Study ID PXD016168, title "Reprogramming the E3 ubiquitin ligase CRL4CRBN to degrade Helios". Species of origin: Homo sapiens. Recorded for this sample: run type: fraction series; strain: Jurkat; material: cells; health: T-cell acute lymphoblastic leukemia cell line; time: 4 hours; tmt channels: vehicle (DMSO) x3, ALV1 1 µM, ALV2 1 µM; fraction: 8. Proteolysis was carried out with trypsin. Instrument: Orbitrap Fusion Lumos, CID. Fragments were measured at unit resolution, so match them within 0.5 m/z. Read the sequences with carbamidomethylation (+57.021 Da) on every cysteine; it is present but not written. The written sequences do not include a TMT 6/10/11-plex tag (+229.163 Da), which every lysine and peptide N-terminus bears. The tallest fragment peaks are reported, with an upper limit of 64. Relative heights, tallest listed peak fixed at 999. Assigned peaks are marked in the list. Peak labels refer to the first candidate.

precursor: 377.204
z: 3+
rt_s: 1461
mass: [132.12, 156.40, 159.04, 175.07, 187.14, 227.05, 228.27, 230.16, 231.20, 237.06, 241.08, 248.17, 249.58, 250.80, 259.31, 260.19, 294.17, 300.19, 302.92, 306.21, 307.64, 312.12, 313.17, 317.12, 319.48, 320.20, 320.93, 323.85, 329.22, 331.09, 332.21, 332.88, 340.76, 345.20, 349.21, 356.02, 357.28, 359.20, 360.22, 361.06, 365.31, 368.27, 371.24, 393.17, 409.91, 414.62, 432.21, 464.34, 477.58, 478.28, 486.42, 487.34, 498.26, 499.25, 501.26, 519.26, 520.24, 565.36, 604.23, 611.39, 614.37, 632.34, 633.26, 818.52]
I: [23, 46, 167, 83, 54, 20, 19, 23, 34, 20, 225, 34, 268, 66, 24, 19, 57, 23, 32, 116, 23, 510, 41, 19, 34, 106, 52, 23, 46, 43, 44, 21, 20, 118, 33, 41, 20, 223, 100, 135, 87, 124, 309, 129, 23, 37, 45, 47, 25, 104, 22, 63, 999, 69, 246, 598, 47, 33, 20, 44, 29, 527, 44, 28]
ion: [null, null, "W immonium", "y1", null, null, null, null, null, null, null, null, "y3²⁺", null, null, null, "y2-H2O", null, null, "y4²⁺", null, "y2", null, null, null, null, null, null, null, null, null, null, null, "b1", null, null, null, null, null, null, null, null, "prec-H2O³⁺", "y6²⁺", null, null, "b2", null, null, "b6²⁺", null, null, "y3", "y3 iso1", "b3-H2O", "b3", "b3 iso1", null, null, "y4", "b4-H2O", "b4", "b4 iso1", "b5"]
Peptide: DSSLWHR (firm)
Mods: only the fixed ones | Calculated mass: 1128.5879 Da | Share of listed intensity explained: 68% | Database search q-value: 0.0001 | Protein's organism: Homo sapiens